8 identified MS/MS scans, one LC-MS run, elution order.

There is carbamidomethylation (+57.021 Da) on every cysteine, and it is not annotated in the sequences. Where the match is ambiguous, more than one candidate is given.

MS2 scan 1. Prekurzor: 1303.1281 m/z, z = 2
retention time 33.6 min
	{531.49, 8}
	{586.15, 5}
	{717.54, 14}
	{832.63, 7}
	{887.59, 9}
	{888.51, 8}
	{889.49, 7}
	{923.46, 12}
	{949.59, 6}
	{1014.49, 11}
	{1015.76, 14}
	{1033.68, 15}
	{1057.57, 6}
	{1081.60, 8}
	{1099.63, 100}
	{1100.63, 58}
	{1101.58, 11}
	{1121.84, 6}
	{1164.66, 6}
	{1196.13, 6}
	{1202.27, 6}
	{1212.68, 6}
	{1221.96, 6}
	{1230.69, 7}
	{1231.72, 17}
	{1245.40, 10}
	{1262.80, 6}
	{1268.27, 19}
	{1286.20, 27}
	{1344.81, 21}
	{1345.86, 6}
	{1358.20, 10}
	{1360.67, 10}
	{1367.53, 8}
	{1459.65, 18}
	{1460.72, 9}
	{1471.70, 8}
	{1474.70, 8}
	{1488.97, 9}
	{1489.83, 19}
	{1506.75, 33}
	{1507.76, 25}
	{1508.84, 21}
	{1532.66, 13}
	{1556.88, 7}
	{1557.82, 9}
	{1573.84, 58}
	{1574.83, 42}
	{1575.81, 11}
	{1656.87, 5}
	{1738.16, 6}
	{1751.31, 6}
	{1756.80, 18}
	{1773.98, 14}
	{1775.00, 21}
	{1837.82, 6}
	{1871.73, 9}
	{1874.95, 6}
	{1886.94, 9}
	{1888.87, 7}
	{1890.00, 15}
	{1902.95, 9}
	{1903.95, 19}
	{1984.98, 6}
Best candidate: VSCVSAVETVNDNMPDGIDAAILSK (prob. 90%)
Identified fragments: y5 531.49, y7 717.54, b8 832.63, y9 887.59, b10-H2O 1014.49, y11-H2O 1081.60, y11 1099.63, y11 isotope 1100.63, y12-H2O 1212.68, y12 1230.69, y13 1344.81, y13 isotope 1345.86, y14 1459.65, y14 isotope 1460.72, b14 1506.75, b14 isotope 1507.76, y15-NH3 1556.88, y15 1573.84, y15 isotope 1574.83, y17 1773.98, b18 1888.87, y18 1902.95, y19-NH3 1984.98

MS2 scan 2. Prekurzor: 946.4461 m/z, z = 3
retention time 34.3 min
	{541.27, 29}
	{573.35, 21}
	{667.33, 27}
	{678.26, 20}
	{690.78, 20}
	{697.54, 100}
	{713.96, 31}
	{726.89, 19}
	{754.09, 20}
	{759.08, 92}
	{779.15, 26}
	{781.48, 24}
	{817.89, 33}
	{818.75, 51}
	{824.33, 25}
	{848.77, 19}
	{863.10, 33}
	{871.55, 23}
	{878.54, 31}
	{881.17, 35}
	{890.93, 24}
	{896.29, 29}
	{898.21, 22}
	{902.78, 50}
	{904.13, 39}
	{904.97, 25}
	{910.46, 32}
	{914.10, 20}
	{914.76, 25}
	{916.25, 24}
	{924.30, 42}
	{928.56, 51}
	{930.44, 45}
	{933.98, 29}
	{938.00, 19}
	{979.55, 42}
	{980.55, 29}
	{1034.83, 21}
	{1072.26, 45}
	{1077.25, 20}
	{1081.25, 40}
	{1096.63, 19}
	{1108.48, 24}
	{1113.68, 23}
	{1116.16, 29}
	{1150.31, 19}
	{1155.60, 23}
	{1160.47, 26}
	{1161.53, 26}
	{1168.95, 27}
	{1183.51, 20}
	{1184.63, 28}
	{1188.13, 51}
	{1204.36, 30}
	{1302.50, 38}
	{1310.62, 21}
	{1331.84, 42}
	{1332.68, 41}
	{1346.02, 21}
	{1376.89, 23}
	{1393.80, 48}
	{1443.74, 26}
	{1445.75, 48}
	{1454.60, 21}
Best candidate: DNGIEVLSGEVAM[+15.9949]IPSTETSLSEEDAK (prob. 90%)
Identified fragments: y5-H2O 573.35, y6 678.26, y13++ 697.54, b14-H2O++ 713.96, y14++ 754.09, y16++ 863.10, y8 878.54, b18++ 930.44, y9 979.55, b11-NH3 or y21-H2O++ 1096.63, y10 1108.48, b11 1113.68, b12 1184.63, b25++ 1310.62, b13 1331.84, b13 isotope 1332.68, y13 1393.80

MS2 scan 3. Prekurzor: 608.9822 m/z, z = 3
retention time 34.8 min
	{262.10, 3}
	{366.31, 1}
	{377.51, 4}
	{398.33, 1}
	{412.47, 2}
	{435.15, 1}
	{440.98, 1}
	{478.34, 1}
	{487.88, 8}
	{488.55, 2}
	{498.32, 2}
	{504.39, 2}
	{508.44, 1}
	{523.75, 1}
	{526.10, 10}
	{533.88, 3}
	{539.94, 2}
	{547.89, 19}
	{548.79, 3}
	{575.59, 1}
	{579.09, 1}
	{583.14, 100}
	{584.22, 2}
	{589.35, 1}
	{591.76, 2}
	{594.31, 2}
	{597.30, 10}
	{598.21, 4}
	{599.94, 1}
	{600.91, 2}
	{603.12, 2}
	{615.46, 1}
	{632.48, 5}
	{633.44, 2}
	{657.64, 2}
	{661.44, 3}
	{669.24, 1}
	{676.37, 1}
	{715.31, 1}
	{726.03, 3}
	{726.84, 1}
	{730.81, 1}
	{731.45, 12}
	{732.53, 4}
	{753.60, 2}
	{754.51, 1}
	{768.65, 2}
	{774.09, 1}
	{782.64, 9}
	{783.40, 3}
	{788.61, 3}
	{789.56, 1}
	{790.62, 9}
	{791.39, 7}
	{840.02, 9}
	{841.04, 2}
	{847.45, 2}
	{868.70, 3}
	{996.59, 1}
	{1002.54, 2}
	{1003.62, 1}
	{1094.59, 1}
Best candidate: RFIQMFGDVVQEIDK (prob. 99%)
Identified fragments: y2 262.10, b6++ 412.47, b8++ 498.32, b9++ 547.89, b10++ 597.30, b11++ 661.44, b12++ 726.03, y6 731.45, y6 isotope 732.53, b13++ 782.64, b14++ 840.02

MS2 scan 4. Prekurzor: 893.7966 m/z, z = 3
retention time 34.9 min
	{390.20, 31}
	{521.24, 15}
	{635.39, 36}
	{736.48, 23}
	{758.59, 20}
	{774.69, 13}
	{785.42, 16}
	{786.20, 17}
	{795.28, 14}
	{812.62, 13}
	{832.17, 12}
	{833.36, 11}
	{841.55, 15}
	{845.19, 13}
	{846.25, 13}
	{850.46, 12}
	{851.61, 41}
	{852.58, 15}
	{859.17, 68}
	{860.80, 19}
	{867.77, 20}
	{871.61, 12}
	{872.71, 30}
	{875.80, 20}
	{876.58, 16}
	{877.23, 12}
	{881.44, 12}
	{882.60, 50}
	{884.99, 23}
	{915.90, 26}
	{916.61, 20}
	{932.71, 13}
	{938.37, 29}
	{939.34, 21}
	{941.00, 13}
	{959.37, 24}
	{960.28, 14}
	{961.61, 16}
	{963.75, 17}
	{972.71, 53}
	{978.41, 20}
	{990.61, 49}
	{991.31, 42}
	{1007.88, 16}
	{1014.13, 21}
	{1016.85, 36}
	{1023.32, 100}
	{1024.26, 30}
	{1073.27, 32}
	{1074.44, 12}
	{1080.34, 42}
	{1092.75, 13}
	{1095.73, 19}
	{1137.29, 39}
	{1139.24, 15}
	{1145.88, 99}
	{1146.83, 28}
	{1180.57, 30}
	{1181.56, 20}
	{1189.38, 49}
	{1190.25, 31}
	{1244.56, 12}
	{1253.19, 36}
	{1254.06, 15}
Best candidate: NLHILPSNLELAGSEIELTNMSQR (prob. 90%)
Identified fragments: y3 390.20, y4 521.24, y5 635.39, y6 736.48, b7-NH3 758.59, b15-H2O++ 786.20, b15++ 795.28, b16++ 851.61, b8-H2O 871.61, y8-NH3 961.61, b18-H2O++ 963.75, b18++ 972.71, y8 978.41, b19-H2O++ 1014.13, b19++ 1023.32, b20++ 1080.34, b21++ 1145.88, b22++ 1189.38, b23++ 1253.19

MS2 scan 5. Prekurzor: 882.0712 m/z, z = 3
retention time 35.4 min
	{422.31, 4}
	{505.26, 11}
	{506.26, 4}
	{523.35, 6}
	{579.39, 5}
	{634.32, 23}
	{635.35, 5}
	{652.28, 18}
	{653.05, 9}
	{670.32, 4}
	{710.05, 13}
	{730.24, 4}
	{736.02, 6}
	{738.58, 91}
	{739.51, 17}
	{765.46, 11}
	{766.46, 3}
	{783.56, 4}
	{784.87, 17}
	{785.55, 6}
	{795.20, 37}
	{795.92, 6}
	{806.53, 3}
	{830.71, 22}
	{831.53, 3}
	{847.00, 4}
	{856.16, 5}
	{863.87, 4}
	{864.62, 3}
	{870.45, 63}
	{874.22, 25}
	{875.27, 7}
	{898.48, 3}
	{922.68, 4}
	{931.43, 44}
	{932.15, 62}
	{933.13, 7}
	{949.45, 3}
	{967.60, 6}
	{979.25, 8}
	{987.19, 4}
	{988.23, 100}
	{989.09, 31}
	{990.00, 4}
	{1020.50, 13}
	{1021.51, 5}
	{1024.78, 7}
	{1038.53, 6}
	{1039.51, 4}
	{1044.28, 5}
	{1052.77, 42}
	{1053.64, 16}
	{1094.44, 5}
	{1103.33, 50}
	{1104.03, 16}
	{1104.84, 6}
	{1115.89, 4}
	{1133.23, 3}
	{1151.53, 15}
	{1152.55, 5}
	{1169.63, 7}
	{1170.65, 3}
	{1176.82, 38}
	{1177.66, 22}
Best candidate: EYFTELDSAIGDGDHGMNLSIGFR (prob. 99%)
Identified fragments: y5 579.39, y12++ or b5-H2O 652.28, b5 670.32, y13++ 710.05, y14++ 738.58, b6-H2O 765.46, b6-H2O isotope 766.46, y22+++ 784.87, y15++ 795.20, y7 806.53, y16++ 830.71, y17++ 874.22, b7 898.48, y18++ 931.43, y19-H2O++ 979.25, y19++ 988.23, b9-H2O 1038.53, b9-H2O isotope 1039.51, y20++ 1052.77, y21++ 1103.33, b10-H2O 1151.53, b10-H2O isotope 1152.55, b10 1169.63, b10 isotope 1170.65, y22++ 1176.82

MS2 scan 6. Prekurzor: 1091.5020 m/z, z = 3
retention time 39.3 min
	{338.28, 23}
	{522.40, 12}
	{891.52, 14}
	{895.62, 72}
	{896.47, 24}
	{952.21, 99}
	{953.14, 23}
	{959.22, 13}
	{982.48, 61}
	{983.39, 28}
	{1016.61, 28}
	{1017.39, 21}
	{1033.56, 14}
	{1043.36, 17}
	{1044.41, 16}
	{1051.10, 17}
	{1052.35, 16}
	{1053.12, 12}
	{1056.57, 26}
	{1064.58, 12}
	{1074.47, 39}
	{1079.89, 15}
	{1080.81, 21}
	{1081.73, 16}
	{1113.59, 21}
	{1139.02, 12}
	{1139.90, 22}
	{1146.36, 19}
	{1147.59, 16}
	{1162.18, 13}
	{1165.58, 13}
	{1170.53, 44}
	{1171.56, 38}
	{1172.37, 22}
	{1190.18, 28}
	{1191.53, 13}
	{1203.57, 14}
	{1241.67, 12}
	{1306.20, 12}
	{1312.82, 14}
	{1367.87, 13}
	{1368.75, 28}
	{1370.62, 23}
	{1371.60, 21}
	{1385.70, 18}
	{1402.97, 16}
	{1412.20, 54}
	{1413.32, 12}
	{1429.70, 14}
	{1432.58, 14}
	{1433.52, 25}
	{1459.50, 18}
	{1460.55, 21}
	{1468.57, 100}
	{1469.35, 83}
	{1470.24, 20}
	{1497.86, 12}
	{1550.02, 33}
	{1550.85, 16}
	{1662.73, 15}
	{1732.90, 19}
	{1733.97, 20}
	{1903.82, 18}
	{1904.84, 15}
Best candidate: VVDTTGAGDTFTGYYLAGIEAGMSDEEAIYR (prob. 90%)
Identified fragments: y2 338.28, y4 522.40, b18++ 895.62, b19++ 952.21, y8 982.48, y8 isotope 983.39, b20++ 1016.61, b21++ 1052.35, b11 1064.58, b22++ 1080.81, y9 1113.59, b23++ 1146.36, b12 1165.58, y10 1170.53, y10 isotope 1171.56, y11 1241.67, y24-H2O++ 1306.20, y12 1370.62, y12 isotope 1371.60, b14 1385.70, y27++ 1429.70, b29++ 1468.57, b30++ 1550.02, b17 1732.90, b17 isotope 1733.97

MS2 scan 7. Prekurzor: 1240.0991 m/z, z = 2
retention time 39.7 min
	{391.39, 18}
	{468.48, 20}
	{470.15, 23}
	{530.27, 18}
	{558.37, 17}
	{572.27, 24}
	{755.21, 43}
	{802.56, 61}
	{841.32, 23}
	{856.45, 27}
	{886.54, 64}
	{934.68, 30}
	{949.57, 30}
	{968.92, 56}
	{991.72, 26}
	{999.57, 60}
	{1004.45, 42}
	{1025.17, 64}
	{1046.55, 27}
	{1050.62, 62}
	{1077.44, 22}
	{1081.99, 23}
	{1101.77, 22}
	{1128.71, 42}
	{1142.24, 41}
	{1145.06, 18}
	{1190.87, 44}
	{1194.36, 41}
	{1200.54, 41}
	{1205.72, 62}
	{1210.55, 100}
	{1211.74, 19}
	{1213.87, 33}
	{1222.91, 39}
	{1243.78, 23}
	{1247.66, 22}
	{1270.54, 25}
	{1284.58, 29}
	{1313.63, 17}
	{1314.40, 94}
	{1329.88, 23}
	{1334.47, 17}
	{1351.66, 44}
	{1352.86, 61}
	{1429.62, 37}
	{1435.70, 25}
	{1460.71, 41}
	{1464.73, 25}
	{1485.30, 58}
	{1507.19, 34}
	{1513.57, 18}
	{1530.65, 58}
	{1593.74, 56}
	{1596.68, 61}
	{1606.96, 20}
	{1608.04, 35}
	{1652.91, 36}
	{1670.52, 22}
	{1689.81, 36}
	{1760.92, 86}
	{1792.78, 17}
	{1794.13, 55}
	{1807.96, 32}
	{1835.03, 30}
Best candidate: DMGIDIQIIEDGETFEDNALIK (prob. 90%)
Identified fragments: y5 558.37, y7 802.56, b8 886.54, y8 949.57, b9 999.57, y9 1050.62, b10 1128.71, b11 1243.78, y12 1351.66, b13 1429.62, b14 1530.65, y14 1593.74, y16 1835.03

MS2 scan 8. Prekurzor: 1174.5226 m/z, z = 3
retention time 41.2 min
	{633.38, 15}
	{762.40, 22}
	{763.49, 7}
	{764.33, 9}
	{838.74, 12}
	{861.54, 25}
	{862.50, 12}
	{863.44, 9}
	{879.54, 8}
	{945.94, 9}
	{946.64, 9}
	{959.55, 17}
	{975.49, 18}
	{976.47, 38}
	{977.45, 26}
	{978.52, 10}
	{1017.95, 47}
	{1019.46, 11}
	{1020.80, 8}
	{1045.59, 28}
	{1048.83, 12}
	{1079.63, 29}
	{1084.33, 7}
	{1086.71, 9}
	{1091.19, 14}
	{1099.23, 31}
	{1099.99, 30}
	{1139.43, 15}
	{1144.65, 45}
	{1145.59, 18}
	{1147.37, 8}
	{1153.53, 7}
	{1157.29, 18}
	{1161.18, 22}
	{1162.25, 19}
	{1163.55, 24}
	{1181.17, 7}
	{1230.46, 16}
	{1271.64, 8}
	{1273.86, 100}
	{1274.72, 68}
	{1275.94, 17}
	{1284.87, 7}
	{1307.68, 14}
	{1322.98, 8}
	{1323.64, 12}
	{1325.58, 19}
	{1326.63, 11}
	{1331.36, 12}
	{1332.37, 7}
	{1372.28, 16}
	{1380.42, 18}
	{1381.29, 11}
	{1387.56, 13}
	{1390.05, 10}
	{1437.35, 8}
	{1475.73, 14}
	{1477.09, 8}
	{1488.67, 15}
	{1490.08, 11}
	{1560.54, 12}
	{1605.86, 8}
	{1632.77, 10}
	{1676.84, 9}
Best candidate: M[+15.9949]VDADSELVSVYYGSDVAEDDAEALVEDLEEK (prob. 90%)
Identified fragments: y5 633.38, y6 762.40, y6 isotope 763.49, b7 764.33, y7 861.54, y7 isotope 862.50, b18++ 959.55, b9 976.47, b9 isotope 977.45, y19++ 1017.95, y9 1045.59, y20++ 1099.23, y23++ 1273.86, b12-H2O 1307.68, b12 1325.58, b12 isotope 1326.63, b25++ 1331.36, y13 1475.73, b13 1488.67, b15 1632.77

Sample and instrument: Sample organism: Eubacterium limosum. Conditions of this sample: strain: ATCC 8486; genome: CP019962.1; material: cells; treatment: gamma-butyrobetaine as growth substrate; dose: 50 mM; medium: defined anaerobic low salt medium. The protease here was trypsin. Note that the instrument was Orbitrap Fusion. MS2 resolution: low (0.5 m/z tolerance).